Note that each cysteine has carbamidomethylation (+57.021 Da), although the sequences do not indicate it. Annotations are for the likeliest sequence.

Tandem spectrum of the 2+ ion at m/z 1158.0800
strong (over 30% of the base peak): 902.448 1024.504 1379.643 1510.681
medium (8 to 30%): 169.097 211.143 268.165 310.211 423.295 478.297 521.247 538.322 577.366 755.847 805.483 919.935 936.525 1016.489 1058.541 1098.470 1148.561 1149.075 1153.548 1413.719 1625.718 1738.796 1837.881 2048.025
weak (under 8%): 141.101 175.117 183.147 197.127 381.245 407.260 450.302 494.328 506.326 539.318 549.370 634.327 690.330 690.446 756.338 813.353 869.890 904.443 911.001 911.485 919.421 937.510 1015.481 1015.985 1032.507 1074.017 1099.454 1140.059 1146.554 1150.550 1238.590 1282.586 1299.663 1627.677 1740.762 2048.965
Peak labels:
175.117  y1 +R
521.247  y5
634.327  y6 +L
902.448  y9 +PGN
1016.489  y10 +N
1153.548  y11 +H
1282.586  y12 +E
1379.643  y13 +P
690.330  y13²⁺
1510.681  y14 +M
755.847  y14²⁺
1625.718  y15 +D
813.353  y15²⁺
1738.796  y16 +I
869.890  y16²⁺
1837.881  y17 +V
919.421  y17²⁺
2048.025  y19 +PL
1024.504  y19²⁺
169.097  b2 +AP
268.165  b3 +V
478.297  b5 +PL
577.366  b6 +V
690.446  b7 +I
805.483  b8 +D
936.525  b9 +M
1299.663  b12 +PEH
1413.719  b13 +N
1015.985  y19-NH3²⁺
141.101  a2
450.302  a5
549.370  a6
1149.075  prec-H2O²⁺
183.147  int(PL-CO)
197.127  int(PV)
211.143  int(PL)
310.211  int(VPL)
407.260  int(PVPL)
423.295  int(PLVI)
538.322  int(PLVID)
Best candidate: APVPLVIDMPEHNPGNLGGTMR (near certain, 99%)
Theoretical neutral mass: 2314.1562 Da; From protein: CTP synthase 2 (CTPS2, Q9NRF8); Protein positions: 428-449; Observed mass: 2314.145 Da

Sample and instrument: Species sampled: Homo sapiens. Which fragmentation method? HCD.